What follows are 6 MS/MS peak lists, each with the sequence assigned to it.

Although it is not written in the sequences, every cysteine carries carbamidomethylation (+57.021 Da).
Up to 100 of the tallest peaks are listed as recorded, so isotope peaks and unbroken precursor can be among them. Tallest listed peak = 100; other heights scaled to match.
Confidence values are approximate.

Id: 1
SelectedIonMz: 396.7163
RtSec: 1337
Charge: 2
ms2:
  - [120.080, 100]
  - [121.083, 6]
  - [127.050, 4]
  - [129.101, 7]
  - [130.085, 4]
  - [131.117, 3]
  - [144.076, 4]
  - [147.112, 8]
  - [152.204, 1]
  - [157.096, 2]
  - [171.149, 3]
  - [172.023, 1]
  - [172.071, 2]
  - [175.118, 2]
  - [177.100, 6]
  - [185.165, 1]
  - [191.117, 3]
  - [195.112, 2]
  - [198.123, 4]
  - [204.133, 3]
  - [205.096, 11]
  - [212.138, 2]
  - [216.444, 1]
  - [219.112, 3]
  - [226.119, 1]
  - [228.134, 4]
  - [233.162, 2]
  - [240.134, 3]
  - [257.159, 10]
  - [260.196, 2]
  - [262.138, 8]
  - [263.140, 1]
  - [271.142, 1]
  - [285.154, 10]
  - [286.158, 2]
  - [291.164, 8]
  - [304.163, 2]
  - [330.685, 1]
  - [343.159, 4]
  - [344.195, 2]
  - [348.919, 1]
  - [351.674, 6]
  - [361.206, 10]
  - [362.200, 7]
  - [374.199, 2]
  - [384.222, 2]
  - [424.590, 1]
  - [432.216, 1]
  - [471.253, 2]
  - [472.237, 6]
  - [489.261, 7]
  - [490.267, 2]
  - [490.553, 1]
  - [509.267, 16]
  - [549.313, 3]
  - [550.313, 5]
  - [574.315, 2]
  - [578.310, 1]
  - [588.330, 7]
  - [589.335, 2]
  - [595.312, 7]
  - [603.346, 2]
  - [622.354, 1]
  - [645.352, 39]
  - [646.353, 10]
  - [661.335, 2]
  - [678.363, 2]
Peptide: FGVQVDK, very strong, 99%
Explained peaks:
| m/z | ion |
|---|---|
| 147.11 | y(1) |
| 262.14 | y(2) |
| 361.21 | y(3) |
| 489.26 | y(4) |
| 588.33 | y(5) |
| 645.35 | y(6) |
| 205.10 | b(2) |
| 304.16 | b(3) |
| 432.22 | b(4) |
| 129.10 | y(1)-18 |
| 130.09 | y(1)-17 |
| 471.25 | y(4)-18 |
| 472.24 | y(4)-17 |
| 177.10 | a(2) |
| 157.10 | GV internal |
| 228.13 | VQ internal |
| 285.15 | GVQ internal |
| 343.16 | QVD internal |
| 384.22 | GVQV internal |
| 120.08 | imm F |
| 121.08 | imm F iso1 |
| 263.14 | y(2) iso1 |
| 286.16 | GVQ internal iso1 |
| 490.27 | y(4) iso1 |
| 589.34 | y(5) iso1 |
| 646.35 | y(6) iso1 |

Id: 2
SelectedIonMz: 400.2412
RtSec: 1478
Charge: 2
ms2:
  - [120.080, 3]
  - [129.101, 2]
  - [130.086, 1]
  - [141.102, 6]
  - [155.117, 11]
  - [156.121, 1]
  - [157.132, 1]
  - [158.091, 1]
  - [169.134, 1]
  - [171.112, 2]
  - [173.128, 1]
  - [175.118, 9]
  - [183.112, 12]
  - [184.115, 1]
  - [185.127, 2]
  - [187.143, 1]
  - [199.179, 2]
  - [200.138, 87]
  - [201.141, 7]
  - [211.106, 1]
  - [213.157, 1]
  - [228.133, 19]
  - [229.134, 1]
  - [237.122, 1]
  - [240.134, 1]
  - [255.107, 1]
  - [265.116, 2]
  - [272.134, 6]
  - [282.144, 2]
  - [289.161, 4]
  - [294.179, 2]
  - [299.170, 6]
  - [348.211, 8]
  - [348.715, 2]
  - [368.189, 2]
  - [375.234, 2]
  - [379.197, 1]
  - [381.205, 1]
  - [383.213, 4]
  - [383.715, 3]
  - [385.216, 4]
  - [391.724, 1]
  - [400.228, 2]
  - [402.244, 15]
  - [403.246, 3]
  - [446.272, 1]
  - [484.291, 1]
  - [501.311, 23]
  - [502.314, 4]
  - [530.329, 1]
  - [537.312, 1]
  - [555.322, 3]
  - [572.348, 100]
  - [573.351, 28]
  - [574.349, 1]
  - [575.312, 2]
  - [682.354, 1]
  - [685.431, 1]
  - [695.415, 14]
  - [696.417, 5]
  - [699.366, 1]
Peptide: NIAVLNR, very strong, 99%
Explained peaks:
| m/z | ion |
|---|---|
| 175.12 | y(1) |
| 289.16 | y(2) |
| 402.24 | y(3) |
| 501.31 | y(4) |
| 572.35 | y(5) |
| 685.43 | y(6) |
| 228.13 | b(2) |
| 299.17 | b(3) |
| 158.09 | y(1)-17 |
| 272.13 | y(2)-17 |
| 385.22 | y(3)-17 |
| 555.32 | y(5)-17 |
| 211.11 | b(2)-17 |
| 282.14 | b(3)-17 |
| 200.14 | a(2) |
| 391.72 | p-17^2 |
| 157.13 | IA-28 internal |
| 171.11 | AV internal |
| 185.13 | IA internal |
| 213.16 | VL internal |
| 201.14 | a(2) iso1 |
| 229.13 | b(2) iso1 |
| 403.25 | y(3) iso1 |
| 502.31 | y(4) iso1 |
| 573.35 | y(5) iso1 |

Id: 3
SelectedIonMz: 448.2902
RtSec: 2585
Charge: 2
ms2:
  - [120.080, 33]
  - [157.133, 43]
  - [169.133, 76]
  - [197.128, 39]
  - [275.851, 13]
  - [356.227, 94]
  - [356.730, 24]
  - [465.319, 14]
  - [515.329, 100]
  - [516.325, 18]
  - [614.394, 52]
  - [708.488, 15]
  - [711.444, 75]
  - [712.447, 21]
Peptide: AIPVGLLGR, strong, 90%
Explained peaks:
| m/z | ion |
|---|---|
| 515.33 | y(5) |
| 614.39 | y(6) |
| 711.44 | y(7) |
| 356.23 | y(7)^2 |
| 157.13 | a(2) |
| 169.13 | PV-28 internal |
| 197.13 | PV internal |
| 356.73 | y(7)^2 iso1 |
| 712.45 | y(7) iso1 |

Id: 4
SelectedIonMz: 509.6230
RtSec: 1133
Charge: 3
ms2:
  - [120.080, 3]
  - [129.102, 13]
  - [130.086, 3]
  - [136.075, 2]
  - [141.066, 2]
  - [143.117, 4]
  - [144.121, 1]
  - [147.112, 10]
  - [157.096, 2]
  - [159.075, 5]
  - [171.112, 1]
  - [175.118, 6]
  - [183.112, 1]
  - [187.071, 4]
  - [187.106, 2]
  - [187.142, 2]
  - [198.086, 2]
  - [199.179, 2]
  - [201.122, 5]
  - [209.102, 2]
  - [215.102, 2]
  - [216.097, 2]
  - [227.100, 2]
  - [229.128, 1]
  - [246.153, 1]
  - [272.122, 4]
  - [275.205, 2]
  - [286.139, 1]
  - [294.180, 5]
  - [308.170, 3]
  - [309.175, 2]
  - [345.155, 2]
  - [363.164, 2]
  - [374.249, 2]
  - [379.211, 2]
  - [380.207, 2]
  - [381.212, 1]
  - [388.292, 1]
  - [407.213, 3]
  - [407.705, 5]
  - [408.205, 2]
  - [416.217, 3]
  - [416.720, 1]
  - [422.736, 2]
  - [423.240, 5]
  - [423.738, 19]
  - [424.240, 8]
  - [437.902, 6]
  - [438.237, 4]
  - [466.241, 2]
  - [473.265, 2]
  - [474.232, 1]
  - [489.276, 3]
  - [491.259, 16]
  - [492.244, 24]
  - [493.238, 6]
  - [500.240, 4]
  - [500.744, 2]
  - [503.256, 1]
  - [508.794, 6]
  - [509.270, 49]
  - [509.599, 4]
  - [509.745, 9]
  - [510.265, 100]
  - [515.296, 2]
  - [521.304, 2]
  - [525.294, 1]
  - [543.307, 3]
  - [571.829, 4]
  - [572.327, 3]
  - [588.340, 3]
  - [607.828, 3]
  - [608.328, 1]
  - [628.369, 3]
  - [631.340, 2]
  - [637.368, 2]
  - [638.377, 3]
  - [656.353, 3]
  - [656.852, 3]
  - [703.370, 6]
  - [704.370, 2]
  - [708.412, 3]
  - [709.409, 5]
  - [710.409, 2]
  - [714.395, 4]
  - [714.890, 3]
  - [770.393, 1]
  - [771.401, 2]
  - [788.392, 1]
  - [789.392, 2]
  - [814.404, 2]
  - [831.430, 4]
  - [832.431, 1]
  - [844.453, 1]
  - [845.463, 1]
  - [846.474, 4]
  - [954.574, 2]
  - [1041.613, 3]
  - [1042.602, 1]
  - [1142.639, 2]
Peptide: VGDLTSTNTHIIKK, very strong, 99%
Explained peaks:
| m/z | ion |
|---|---|
| 147.11 | y(1) |
| 275.21 | y(2) |
| 388.29 | y(3) |
| 954.57 | y(8) |
| 1041.61 | y(9) |
| 521.30 | y(9)^2 |
| 1142.64 | y(10) |
| 571.83 | y(10)^2 |
| 628.37 | y(11)^2 |
| 714.40 | y(13)^2 |
| 157.10 | b(2) |
| 272.12 | b(3) |
| 788.39 | b(8) |
| 130.09 | y(1)-17 |
| 129.10 | a(2) |
| 286.14 | GDL internal |
| 466.24 | NTHI internal |
| 572.33 | y(10)^2 iso1 |
| 714.89 | y(13)^2 iso1 |

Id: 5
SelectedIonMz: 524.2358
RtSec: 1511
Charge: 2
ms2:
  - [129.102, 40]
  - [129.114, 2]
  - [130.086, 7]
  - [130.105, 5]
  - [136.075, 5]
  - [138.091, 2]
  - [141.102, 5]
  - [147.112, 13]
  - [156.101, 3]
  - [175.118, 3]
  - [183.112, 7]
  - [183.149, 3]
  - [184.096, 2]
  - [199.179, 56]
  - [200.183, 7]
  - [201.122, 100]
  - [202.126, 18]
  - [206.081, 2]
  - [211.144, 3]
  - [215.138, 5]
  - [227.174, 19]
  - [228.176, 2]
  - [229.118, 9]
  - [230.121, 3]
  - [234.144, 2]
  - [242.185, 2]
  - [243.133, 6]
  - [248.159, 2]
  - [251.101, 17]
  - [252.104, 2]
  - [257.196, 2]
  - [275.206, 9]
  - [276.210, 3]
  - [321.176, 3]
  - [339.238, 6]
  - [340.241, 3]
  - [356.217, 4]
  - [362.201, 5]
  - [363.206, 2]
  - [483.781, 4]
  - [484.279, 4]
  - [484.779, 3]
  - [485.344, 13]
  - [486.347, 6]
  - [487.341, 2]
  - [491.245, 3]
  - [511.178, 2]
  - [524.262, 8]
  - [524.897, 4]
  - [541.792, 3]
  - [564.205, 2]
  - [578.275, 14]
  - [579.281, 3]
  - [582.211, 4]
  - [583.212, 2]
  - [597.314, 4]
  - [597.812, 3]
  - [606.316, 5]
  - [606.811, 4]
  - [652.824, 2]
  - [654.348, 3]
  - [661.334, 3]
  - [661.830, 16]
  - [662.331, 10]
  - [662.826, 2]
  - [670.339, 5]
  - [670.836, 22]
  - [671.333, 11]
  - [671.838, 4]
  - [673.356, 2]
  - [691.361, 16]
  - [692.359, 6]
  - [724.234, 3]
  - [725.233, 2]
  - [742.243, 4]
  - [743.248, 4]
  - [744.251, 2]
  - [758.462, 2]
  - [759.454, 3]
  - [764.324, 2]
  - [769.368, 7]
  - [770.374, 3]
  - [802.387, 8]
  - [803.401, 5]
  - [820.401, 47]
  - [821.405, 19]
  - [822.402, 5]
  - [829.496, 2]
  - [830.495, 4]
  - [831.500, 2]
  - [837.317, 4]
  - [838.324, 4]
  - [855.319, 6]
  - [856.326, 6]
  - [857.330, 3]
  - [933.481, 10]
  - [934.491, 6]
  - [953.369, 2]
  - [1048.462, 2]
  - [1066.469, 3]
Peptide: DYDGYLSSK, strong, 90%
Explained peaks:
| m/z | ion |
|---|---|
| 147.11 | y(1) |
| 234.14 | y(2) |
| 321.18 | y(3) |
| 597.31 | y(5) |
| 654.35 | y(6) |
| 769.37 | y(7) |
| 129.10 | y(1)-18 |
| 130.09 | y(1)-17 |
| 251.10 | a(2) |
| 136.08 | imm Y |
| 130.11 | y(1)-18 iso1 |
| 252.10 | a(2) iso1 |
| 770.37 | y(7) iso1 |

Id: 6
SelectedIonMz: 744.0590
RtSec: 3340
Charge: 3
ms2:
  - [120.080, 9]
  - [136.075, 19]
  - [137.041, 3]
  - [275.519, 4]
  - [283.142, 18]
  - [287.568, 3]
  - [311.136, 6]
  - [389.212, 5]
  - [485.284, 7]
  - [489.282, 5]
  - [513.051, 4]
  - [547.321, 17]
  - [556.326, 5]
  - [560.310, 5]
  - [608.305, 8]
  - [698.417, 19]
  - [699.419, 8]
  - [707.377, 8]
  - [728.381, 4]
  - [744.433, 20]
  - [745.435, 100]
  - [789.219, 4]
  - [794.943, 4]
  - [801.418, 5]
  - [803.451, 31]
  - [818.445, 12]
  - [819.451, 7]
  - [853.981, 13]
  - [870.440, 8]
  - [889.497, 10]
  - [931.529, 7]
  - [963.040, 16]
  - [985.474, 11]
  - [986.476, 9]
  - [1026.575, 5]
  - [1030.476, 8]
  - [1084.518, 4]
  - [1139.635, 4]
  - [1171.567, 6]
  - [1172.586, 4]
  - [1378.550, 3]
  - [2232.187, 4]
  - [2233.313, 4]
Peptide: NVSHGIPLIQSVDYFAVTNR, strong, 90%
Explained peaks:
| m/z | ion |
|---|---|
| 560.31 | y(5) |
| 707.38 | y(6) |
| 870.44 | y(7) |
| 985.47 | y(8) |
| 1171.57 | y(10) |
| 608.31 | b(6) |
| 818.45 | b(8) |
| 931.53 | b(9) |
| 283.14 | b(3)-18 |
| 801.42 | b(8)-17 |
| 120.08 | imm F |
| 136.08 | imm Y |
| 819.45 | b(8) iso1 |
| 986.48 | y(8) iso1 |

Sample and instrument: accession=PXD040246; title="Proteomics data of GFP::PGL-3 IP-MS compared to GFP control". Organism(s): Caenorhabditis elegans. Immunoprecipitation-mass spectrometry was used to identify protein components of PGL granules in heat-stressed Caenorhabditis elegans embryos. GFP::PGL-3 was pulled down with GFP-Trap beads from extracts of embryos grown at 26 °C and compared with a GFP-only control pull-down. Recorded for this sample: material: embryos; treatment: heat stress (26 °C); extract: GFP-Trap immunoprecipitation. The proteins had been digested by trypsin. Spectra were recorded on Orbitrap Exploris 480 using HCD fragmentation.